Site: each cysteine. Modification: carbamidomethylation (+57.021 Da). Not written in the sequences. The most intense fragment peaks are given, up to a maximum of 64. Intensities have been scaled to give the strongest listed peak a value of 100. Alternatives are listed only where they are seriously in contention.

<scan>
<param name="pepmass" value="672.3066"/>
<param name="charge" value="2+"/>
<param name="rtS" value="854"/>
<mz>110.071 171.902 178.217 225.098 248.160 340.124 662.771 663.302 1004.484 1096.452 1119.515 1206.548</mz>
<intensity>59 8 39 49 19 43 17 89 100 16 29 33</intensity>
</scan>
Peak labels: {"1004.484": "y10", "663.302": "prec-H2O++", "110.071": "Imm-H", "225.098": "b2", "340.124": "b3", "1206.548": "y12", "1119.515": "y11", "248.160": "y2", "1096.452": "b11"}
Best match: HSDPESLGGTDTK
Confidence: strong, 90%
Formula: C54H86N16O24
Precursor error: -1.1 ppm
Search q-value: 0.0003
Order taken from the database: P4-D11, T12-K13

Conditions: The sample: run type: standard; material: synthetic tryptic peptide pool. MS2 spectra: HCD, acquired on Orbitrap Fusion ETD. These are synthetic peptides, not a digest.